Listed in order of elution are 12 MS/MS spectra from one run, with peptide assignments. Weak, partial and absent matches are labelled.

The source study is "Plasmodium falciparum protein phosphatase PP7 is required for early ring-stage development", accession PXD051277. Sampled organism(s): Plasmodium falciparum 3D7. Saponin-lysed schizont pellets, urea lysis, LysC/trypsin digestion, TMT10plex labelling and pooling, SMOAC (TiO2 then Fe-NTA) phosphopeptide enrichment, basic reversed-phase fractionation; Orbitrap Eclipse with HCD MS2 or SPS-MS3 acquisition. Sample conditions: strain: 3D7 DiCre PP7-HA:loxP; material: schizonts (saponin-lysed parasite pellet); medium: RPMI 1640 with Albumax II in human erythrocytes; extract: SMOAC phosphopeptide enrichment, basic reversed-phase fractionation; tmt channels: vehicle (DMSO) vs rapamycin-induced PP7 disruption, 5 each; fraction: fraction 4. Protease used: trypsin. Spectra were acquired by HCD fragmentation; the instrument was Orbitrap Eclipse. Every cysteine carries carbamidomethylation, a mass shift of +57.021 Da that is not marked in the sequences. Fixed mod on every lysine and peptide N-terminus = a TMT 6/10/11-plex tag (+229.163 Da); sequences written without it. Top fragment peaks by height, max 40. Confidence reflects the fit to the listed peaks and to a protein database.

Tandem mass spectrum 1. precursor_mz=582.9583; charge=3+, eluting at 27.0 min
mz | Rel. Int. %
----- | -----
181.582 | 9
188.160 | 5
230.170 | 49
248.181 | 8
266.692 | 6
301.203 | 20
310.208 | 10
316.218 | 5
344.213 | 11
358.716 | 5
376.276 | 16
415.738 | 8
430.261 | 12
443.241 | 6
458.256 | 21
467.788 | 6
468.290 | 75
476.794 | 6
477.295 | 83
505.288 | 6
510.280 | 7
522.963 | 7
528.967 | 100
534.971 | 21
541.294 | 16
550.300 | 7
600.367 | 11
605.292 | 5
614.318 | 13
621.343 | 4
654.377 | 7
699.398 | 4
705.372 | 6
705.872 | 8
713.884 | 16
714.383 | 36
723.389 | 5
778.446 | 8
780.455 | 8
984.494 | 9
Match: NNM(ox)ITNDS(ph)RK
Probability correct: 0.99
Chemical formula: C62[13C]8H122N19[15N]2O26PS | Calculated mass: 1745.8537 Da | Mass error: -0.4 ppm | Explained intensity: 30% | Protein match: Oocyst rupture protein 2, putative (PF3D7_1439500, Q8IL74)
Identified fragments: whole tag at 230.170, y2^2+ at 266.692, y3-H3PO4^2+ at 301.203, a1 at 316.218, b1 at 344.213, y4-H3PO4^2+ at 358.716, y1 at 376.276, y5-H3PO4^2+ at 415.738, a2 at 430.261, b2 at 458.256, b3-CH4SO at 541.294, p-H3PO4^3+ at 550.300, b3 at 605.292, b4-CH4SO at 654.377, b7-CH4SO at 984.494

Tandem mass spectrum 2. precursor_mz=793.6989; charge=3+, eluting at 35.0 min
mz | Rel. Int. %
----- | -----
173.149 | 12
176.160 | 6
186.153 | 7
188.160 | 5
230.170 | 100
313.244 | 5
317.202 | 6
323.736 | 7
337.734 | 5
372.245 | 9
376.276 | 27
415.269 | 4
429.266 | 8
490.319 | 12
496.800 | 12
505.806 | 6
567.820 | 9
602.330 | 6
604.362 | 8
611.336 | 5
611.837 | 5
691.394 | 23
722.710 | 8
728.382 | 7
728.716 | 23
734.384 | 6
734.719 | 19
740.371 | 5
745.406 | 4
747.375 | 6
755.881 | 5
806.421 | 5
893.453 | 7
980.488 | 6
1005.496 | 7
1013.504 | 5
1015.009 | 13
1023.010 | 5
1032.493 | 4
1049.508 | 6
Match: SKS(ph)NYNSS(ph)SDSNNK
Probability correct: 0.50
Also possible: SKS(ph)NYNS(ph)SSDSNNK - 0.35; SKS(ph)NYNSSS(ph)DSNNK - 0.10
Protein match: CRAL/TRIO domain-containing protein, putative (PF3D7_0920700, Q8I2U6)
Identified fragments for the first candidate: whole tag at 230.170, b1 at 317.202, b2^2+ at 337.734, b3-H3PO4^2+ at 372.245, y1 at 376.276, b4-H3PO4^2+ at 429.266, y2 at 490.319, b6-H3PO4^2+ at 567.820, y3 at 604.362, b7-H3PO4^2+ at 611.336, b7-H3PO4^2+ isotope at 611.837, y4 at 691.394, y5 at 806.421, y6 at 893.453, y8-H3PO4 at 1049.508

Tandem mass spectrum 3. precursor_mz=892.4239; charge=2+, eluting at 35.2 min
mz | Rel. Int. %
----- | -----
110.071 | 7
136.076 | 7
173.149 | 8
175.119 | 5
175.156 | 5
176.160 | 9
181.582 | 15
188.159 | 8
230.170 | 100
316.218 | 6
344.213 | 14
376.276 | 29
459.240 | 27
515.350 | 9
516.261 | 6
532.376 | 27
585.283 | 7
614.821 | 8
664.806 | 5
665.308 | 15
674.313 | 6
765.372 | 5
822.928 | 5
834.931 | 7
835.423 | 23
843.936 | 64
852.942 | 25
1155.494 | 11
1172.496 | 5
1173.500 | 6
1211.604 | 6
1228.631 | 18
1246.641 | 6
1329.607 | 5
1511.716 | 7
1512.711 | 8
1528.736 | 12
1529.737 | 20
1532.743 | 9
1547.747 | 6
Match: NDGS(ph)YQYDRK
Probability correct: 0.55
Also possible: NDGSY(ph)QYDRK - 0.20; NDGSYQY(ph)DRK - 0.20
Protein match: Chloroquine resistance marker protein (PF3D7_1343800, C0H5G6)
Identified fragments for the first candidate: Y immonium at 136.076, whole tag at 230.170, a1 at 316.218, b1 at 344.213, y1 at 376.276, b2 at 459.240, y2-NH3 at 515.350, b3 at 516.261, y2 at 532.376, b4-H3PO4 at 585.283

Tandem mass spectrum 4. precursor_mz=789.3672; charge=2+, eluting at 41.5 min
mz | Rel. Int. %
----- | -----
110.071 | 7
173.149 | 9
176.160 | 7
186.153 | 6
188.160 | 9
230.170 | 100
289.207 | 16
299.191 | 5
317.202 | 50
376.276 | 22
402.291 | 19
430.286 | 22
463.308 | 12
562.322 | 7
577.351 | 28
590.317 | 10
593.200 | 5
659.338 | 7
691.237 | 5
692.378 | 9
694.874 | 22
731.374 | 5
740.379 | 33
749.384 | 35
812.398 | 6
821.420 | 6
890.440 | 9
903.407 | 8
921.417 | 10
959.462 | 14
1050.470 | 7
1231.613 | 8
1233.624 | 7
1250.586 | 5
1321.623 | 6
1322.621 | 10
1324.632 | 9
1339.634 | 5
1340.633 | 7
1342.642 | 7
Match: SICS(ph)EDNSK
Probability correct: 0.99
Chemical formula: C55[13C]8H107N14[15N]2O26PS | Calculated mass: 1576.7210 Da | Mass error: -0.7 ppm | Explained intensity: 64% | Protein match: Basal complex protein BCP1 (PF3D7_1436200, Q8ILA2)
Identified fragments: whole tag at 230.170, a1 at 289.207, b1 at 317.202, y1 at 376.276, a2 at 402.291, b2 at 430.286, y2 at 463.308, a3 at 562.322, y3 at 577.351, b3 at 590.317, b4-H3PO4 at 659.338, y4 at 692.378, p-H3PO4^2+ at 740.379, y5 at 821.420, y6-H3PO4 at 890.440, b6-H3PO4 at 903.407, y7-H3PO4 at 1050.470

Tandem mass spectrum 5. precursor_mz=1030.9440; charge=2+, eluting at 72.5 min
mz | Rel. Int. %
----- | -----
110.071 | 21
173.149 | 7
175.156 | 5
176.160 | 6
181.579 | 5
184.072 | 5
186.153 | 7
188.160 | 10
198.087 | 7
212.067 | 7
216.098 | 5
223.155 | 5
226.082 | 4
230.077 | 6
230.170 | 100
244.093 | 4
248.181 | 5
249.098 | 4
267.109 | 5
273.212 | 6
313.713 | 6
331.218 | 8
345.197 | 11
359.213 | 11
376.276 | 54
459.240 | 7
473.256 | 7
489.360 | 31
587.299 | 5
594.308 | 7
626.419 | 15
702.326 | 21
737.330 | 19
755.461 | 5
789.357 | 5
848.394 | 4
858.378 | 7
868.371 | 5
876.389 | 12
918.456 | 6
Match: DNYDMM(ox)INS(ph)M(ox)EK
Probability correct: 0.80
Also possible: DNYDM(ox)M(ox)INS(ph)MEK - 0.05
Protein match: Uncharacterized protein (PF3D7_1426800, Q8ILJ6)
Identified fragments for the first candidate: whole tag at 230.170, b1 at 345.197, y1 at 376.276, b2 at 459.240, a3 at 594.308, b4 at 737.330, b5 at 868.371

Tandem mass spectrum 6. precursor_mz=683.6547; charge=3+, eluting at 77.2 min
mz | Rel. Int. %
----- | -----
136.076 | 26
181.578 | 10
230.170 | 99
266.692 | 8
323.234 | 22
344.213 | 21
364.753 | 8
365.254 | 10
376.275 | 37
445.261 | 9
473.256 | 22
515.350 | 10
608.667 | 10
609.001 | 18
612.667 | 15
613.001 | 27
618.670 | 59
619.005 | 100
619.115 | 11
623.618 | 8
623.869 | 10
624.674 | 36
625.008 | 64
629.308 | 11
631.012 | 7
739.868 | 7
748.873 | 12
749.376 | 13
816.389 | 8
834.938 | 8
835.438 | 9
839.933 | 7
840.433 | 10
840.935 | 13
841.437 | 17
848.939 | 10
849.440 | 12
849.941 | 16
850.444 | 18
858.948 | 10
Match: NESS(ph)FGYET(ph)LRK
Probability correct: 0.35
Also possible: NES(ph)SFGYET(ph)LRK - 0.30; NESSFGY(ph)ET(ph)LRK - 0.20; NESS(ph)FGY(ph)ETLRK - 0.10
Protein match: ATPase AAA-type core domain-containing protein (PF3D7_0503200, Q8I469)
Identified fragments for the first candidate: Y immonium at 136.076, whole tag at 230.170, y2^2+ at 266.692, y3^2+ at 323.234, b1 at 344.213, y4-H3PO4^2+ at 364.753, y1 at 376.275, a2 at 445.261, b2 at 473.256, y2-NH3 at 515.350, b4-H3PO4 at 629.308, y10-H3PO4^2+ at 739.868

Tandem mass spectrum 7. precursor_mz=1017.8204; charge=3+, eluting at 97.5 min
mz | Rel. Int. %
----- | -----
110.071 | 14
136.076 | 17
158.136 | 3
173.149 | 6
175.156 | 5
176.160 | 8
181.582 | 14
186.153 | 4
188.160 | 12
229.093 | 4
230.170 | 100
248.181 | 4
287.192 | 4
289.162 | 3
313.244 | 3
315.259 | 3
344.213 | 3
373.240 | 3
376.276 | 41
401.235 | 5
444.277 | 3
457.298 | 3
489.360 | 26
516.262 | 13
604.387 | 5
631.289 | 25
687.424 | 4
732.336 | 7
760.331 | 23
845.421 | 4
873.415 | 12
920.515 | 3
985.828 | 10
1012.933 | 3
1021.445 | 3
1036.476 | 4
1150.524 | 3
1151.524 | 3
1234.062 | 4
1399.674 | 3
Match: GNDDEIYNNNYNNRDLLT(ph)DIK
Probability correct: 0.90
Also possible: GNDDEIYNNNY(ph)NNRDLLTDIK - 0.05
Chemical formula: C121[13C]8H202N33[15N]2O48P | Calculated mass: 3050.4388 Da | Mass error: +0.2 ppm | Explained intensity: 74% | Protein match: Transporter, putative (PF3D7_0209600, O96181)
Identified fragments for the first candidate: Y immonium at 136.076, NN internal at 229.093, whole tag at 230.170, b1 at 287.192, y4-H3PO4^2+ at 344.213, a2 at 373.240, y1 at 376.276, b2 at 401.235, y6-H3PO4^2+ at 457.298, y2 at 489.360, b3 at 516.262, y3 at 604.387, b4 at 631.289, y4-H3PO4 at 687.424, a5 at 732.336, b5 at 760.331, a6 at 845.421, b6 at 873.415, b7 at 1036.476, b8 at 1150.524, b8 isotope at 1151.524

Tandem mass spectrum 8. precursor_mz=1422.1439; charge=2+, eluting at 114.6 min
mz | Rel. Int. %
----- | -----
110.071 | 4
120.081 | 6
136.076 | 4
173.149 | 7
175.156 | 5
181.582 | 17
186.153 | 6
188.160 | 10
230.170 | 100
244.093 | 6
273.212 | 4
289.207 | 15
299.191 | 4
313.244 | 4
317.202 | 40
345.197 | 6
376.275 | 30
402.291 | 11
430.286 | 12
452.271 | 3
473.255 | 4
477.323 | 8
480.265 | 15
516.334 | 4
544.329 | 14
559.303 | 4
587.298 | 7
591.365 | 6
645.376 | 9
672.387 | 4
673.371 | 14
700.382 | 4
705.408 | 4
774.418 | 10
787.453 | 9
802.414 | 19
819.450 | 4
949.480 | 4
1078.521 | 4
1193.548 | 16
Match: SINEEFEDMYGEAS(ph)LNNNTK
Probability correct: 0.55
Also possible: SINEEFEDMY(ph)GEASLNNNTK - 0.40
Protein match: Pre-mRNA-splicing factor CEF1, putative (PF3D7_1033600, Q7KQL1)
Identified fragments for the first candidate: F immonium at 120.081, Y immonium at 136.076, whole tag at 230.170, NE internal at 244.093, a1 at 289.207, b1 at 317.202, y1 at 376.275, a2 at 402.291, b2 at 430.286, y2 at 477.323, a3 at 516.334, b3 at 544.329, y3 at 591.365, a4 at 645.376, b4 at 673.371, y4 at 705.408, a5 at 774.418, b5 at 802.414, y5 at 819.450, b6 at 949.480, b7 at 1078.521, b8 at 1193.548

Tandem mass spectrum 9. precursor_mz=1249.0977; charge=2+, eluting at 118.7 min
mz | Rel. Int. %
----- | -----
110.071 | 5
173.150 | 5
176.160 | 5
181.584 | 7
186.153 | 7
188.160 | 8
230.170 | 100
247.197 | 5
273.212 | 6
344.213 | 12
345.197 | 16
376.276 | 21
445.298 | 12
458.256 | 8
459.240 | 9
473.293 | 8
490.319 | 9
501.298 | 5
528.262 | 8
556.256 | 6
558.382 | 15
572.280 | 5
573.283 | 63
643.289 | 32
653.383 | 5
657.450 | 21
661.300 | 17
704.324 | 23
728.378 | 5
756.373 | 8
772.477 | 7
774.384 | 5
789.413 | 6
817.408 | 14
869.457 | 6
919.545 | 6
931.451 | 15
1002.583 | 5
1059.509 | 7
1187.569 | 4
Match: DNSDIIY(ph)TEIEQNYNK
Probability correct: 0.35
Also possible: DNSDIIYT(ph)EIEQNYNK - 0.35; DNS(ph)DIIYTEIEQNYNK - 0.20
Protein match: Asparagine-rich antigen Pfa35-2 (PF3D7_0105700, Q8I284)
Identified fragments for the first candidate: whole tag at 230.170, b1 at 345.197, y1 at 376.276, b2 at 459.240, y2-NH3 at 473.293, y2 at 490.319, b3-H2O at 528.262, b4-H2O at 643.289, y3 at 653.383, b4 at 661.300, b5-H2O at 756.373, b5 at 774.384, b6-H2O at 869.457

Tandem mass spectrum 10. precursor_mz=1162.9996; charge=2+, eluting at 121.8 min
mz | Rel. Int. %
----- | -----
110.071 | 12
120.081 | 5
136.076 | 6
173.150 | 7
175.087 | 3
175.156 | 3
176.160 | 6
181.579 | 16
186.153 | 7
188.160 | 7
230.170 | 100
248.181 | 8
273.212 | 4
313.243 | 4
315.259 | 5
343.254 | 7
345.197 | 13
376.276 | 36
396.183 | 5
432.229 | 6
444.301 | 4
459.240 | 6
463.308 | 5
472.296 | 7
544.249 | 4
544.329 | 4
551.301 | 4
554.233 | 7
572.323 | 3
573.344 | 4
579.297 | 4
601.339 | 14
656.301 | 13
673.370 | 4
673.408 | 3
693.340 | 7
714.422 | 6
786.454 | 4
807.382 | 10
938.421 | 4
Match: DSFNNMQS(ph)SSFLS(ph)DK
Probability correct: 0.35
Also possible: DSFNNMQSS(ph)SFLS(ph)DK - 0.25; DSFNNMQSSS(ph)FLS(ph)DK - 0.20; DSFNNMQS(ph)SS(ph)FLSDK - 0.05
Protein match: Ribonuclease, putative (PF3D7_0615400, C6KSZ5)
Identified fragments for the first candidate: F immonium at 120.081, whole tag at 230.170, b1 at 345.197, y1 at 376.276, b2 at 432.229, a3 at 551.301, b3 at 579.297, y4-H3PO4 at 673.408, b4 at 693.340, b5 at 807.382, b6 at 938.421

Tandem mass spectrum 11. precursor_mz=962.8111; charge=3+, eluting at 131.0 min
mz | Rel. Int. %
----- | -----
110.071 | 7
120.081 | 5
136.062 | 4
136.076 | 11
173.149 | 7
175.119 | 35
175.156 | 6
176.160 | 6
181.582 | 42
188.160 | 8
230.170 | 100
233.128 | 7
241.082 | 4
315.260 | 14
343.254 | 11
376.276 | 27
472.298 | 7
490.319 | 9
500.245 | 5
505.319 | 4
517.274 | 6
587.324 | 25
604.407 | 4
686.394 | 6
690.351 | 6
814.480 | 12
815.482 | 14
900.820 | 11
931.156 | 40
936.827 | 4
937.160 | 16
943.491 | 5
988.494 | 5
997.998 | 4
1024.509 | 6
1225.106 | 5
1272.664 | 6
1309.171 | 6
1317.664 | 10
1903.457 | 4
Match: IEDVCS(ph)LSKEEEDALINIDR
Probability correct: 0.65
Also possible: IEDVCSLS(ph)KEEEDALINIDR - 0.25
Protein match: Uncharacterized protein (PF3D7_0606000, C6KSQ8)
Identified fragments for the first candidate: y1 at 175.119, whole tag at 230.170, a1 at 315.260, b1 at 343.254, b2 at 472.298, y4-NH3 at 500.245, y4 at 517.274, b3 at 587.324, b4 at 686.394, y7 at 814.480

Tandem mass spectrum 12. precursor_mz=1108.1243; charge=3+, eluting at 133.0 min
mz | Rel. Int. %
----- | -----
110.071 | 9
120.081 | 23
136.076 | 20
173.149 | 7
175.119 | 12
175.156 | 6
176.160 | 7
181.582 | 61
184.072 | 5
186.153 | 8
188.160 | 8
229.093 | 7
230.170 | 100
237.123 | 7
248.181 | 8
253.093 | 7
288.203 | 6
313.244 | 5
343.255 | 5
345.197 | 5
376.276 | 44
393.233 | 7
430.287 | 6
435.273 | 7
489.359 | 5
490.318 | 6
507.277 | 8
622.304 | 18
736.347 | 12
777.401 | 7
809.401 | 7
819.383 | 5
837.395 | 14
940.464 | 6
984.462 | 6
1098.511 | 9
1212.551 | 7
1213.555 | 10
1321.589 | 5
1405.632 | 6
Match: YNDNTFNNITYDTS(ph)S(ph)NEYNNNFIR
Probability correct: 0.15
Also possible: YNDNTFNNITYDT(ph)S(ph)SNEYNNNFIR - 0.10; YNDNTFNNITY(ph)DTSS(ph)NEYNNNFIR - 0.10; YNDNTFNNIT(ph)YDTSS(ph)NEYNNNFIR - 0.10
Identified fragments for the first candidate: F immonium at 120.081, Y immonium at 136.076, y1 at 175.119, whole tag at 230.170, y2 at 288.203, b1 at 393.233, y3 at 435.273, b2 at 507.277, b3 at 622.304, b4 at 736.347, y6 at 777.401, a5 at 809.401, b5-H2O at 819.383, b5 at 837.395, y7 at 940.464, b6 at 984.462, b7 at 1098.511, b8 at 1212.551, b8 isotope at 1213.555